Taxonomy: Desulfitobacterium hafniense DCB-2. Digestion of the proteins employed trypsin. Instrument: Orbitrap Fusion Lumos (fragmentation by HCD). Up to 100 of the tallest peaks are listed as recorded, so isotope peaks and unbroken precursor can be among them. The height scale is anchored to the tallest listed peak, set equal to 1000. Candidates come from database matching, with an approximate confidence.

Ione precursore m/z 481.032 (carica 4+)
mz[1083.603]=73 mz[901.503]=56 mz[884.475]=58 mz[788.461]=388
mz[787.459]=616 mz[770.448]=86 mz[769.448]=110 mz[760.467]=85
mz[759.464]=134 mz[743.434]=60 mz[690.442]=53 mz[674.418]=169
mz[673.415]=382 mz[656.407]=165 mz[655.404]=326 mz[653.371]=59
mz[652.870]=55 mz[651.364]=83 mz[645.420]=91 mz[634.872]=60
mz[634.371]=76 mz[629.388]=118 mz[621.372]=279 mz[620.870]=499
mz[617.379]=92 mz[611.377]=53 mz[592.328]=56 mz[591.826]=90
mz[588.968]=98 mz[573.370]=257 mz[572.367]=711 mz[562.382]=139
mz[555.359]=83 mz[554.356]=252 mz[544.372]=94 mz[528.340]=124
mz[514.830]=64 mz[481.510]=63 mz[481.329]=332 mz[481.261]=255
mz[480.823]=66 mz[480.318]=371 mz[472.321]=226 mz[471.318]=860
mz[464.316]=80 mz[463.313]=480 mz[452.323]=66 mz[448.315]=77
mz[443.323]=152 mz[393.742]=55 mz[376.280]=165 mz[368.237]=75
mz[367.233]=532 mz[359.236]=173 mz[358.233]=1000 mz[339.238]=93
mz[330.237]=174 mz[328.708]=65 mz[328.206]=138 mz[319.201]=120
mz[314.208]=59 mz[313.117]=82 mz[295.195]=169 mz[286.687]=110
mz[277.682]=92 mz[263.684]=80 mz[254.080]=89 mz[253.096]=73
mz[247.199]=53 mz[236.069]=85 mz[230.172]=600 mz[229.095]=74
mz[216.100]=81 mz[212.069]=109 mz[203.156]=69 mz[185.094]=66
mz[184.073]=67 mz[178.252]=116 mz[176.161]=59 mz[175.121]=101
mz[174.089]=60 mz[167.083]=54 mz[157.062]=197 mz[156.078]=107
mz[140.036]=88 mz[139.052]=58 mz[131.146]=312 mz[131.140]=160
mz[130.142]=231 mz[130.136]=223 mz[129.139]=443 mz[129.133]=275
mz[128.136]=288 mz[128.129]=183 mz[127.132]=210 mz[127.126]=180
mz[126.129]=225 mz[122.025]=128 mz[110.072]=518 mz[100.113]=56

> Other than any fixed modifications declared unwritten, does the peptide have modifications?
Yes. To be listed: a TMT 6/10/11-plex tag on the N-terminus, oxidation on M7 and a TMT 6/10/11-plex tag on K12.

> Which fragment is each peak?
376.280  y1 +K[TMT6plex]
463.313  y2 +S
562.382  y3 +V
652.870  y9^2+
367.233  b1 +[TMT6plex]-H
617.379  b3 +IH
544.372  y3-H2O
620.870  y9-CH4SO^2+
339.238  a1
452.323  a2
110.072  immonium H
230.172  whole tag
126.129  reporter ion
127.126  reporter ion
127.132  reporter ion
128.129  reporter ion
128.136  reporter ion
129.133  reporter ion
129.139  reporter ion
130.136  reporter ion
130.142  reporter ion
131.140  reporter ion
131.146  reporter ion
368.237  b1 13C
464.316  y2 13C
621.372  y9-CH4SO^2+ 13C
653.371  y9^2+ 13C

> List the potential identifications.
[TMT6plex]-HIHPDRM[Oxidation]NLVSK[TMT6plex] (0.99)

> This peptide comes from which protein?
FAD linked oxidase domain protein (Dhaf_4383, B8FVI6), residues 233 to 244.

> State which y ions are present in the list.
y1, y2, y3 and y9.

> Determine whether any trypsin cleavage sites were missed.
The sequence shows 1: after R6.